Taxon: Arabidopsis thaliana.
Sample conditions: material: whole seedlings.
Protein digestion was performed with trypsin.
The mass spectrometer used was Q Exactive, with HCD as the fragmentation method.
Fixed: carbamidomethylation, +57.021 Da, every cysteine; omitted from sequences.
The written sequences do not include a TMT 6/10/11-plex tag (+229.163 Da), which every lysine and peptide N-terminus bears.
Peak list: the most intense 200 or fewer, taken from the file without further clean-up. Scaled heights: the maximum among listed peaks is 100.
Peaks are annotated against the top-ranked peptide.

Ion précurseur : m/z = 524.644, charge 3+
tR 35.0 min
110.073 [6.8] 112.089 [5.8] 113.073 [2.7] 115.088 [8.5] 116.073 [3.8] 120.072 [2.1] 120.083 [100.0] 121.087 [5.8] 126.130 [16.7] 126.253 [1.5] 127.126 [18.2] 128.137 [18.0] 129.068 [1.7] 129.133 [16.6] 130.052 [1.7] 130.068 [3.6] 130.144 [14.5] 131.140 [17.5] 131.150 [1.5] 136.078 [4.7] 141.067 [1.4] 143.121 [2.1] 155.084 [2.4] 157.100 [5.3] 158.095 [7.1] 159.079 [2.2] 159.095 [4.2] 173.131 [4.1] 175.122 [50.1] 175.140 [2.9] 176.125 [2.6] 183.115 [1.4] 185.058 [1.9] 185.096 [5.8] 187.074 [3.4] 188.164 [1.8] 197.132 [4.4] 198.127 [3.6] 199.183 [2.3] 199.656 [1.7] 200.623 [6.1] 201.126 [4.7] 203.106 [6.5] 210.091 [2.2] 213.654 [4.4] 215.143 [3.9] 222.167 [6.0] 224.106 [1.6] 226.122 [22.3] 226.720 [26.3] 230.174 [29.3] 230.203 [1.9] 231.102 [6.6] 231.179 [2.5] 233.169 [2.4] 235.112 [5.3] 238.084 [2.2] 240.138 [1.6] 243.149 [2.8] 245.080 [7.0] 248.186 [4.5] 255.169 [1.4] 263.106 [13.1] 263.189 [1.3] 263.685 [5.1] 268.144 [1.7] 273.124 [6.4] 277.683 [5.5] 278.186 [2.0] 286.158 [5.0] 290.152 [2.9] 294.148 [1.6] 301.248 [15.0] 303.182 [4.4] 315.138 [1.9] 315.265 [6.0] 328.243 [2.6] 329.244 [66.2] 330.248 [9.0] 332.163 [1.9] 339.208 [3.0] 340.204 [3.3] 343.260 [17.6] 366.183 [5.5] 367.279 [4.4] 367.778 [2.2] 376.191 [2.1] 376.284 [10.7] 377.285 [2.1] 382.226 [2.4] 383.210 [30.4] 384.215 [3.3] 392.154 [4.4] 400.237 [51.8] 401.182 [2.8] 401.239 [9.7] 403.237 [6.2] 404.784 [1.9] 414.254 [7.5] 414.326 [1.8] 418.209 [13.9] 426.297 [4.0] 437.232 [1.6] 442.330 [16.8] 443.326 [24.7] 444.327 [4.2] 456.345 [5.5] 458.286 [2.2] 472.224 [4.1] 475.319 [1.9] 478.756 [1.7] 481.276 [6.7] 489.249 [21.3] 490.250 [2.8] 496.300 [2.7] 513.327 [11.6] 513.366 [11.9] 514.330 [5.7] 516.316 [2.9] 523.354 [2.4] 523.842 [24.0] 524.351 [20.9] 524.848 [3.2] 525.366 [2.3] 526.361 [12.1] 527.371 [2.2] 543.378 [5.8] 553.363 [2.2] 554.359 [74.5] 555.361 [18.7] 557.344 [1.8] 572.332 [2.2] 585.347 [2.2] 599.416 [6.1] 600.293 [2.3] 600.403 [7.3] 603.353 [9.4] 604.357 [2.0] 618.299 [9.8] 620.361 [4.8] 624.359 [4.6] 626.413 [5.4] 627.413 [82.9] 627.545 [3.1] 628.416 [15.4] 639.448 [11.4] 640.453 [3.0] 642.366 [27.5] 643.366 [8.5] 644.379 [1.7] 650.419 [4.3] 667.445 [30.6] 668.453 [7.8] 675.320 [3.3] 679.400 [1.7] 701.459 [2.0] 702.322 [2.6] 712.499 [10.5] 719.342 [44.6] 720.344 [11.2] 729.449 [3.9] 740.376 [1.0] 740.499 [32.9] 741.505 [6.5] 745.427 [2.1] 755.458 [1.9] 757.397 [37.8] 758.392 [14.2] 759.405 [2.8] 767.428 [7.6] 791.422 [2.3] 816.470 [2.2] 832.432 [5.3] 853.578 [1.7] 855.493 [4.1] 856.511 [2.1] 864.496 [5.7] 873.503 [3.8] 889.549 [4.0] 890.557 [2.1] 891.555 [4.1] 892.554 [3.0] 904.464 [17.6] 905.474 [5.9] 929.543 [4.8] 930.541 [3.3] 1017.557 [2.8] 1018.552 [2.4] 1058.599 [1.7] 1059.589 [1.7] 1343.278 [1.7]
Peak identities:
m/z 112.089: immonium R-NH3
m/z 126.130: tag reporter
m/z 127.126: tag reporter
m/z 128.137: tag reporter
m/z 129.133: tag reporter
m/z 130.144: tag reporter
m/z 131.140: tag reporter
m/z 131.150: tag reporter
m/z 158.095: y1-NH3
m/z 175.122: y1
m/z 176.125: y1 M+1
m/z 230.174: tag ion
m/z 231.179: tag ion M+1
m/z 273.124: y2-NH3
m/z 290.152: y2
m/z 315.138: internal AGAD
m/z 315.265: a1
m/z 343.260: b1
m/z 401.182: y4-NH3
m/z 418.209: y4
m/z 442.330: b2
m/z 472.224: y5-NH3
m/z 489.249: y5
m/z 490.250: y5 M+1
m/z 513.366: b3
m/z 599.416: a4
m/z 618.299: y6
m/z 627.413: b4
m/z 628.416: b4 M+1
m/z 702.322: y7-NH3
m/z 712.499: a5
m/z 719.342: y7
m/z 720.344: y7 M+1
m/z 740.499: b5
m/z 741.505: b5 M+1
m/z 832.432: y8
m/z 853.578: b6
Peptide matches:
1. LVANLITEAGADR | 99%
Mods: only the fixed ones | Molecular formula: C65[13C]4H119N18[15N]O22 | Calculated mass: 1570.8882 Da | Bonds covered: 11 of 12
Likely interfering peptide: VPQLFDEIPQR (3+), giving y2 303.182, y3 400.237, b2 426.297, y4 513.327, b3 554.359, y5 642.366, b4 667.445, y6 757.397, y7 904.464, b6 929.543, y8 1017.557, b7 1058.599